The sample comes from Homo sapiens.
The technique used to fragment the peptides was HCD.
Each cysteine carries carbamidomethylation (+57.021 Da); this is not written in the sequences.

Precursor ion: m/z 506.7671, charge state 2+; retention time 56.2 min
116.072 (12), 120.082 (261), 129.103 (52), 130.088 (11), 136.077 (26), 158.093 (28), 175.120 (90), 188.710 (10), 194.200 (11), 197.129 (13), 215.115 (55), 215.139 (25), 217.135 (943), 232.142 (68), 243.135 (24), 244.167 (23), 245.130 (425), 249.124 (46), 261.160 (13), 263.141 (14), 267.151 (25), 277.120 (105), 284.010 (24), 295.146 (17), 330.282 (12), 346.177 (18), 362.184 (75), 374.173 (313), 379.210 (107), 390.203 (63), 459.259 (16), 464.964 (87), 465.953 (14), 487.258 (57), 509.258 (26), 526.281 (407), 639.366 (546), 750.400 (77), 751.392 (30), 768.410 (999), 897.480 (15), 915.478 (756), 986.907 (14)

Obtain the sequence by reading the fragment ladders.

For the precursor at m/z 506.7671 in charge state 2+, the neutral mass is 1011.520 Da.

Series: y; read from: C-terminus; start: water plus a proton (19.018):
y1 175.120: +156.102 = R
y2 232.142: +57.022 = G
y3 379.210: +147.068 = F
y4 526.281: +147.071 = F
y5 639.366: +113.085 = L/I
y6 768.410: +129.044 = E
y7 915.478: +147.068 = F
Interval from the last y ion to the full peptide (MH+): 97.05 = P

Start at 1.007 (a proton) and follow the b series from the N-terminus:
b2 245.130: +244.123 = possibly F + P, or L/I + M
b3 374.173: +129.043 = E
b4 487.258: +113.085 = L/I

The peptide PFEIFFGR is the match, with a theoretical mass of 1011.518 Da. The mass differences alone cannot distinguish L from I.

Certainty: 0.99
Fragment annotation: y6+ = 768.41 | a2+ = 217.14 | y7+ = 915.48 | y5+ = 639.37 | b2+ = 245.13 | y4+ = 526.28 | b3+ = 374.17 | immonium F = 120.08 | y3+ = 379.21 | int(FE) = 277.12 | y1+ = 175.12 | y6-H2O+ = 750.40 | y3-NH3+ = 362.18 | y2+ = 232.14 | int(FEI) = 390.20 | b4+ = 487.26 | y2-NH3+ = 215.12 | int(FE-CO) = 249.12 | y1-NH3+ = 158.09 | y4-NH3+ = 509.26 | int(EI-CO) = 215.14 | int(FF-CO) = 267.15 | int(EI) = 243.14 | a3+ = 346.18 | int(FF) = 295.15 | int(IF) = 261.16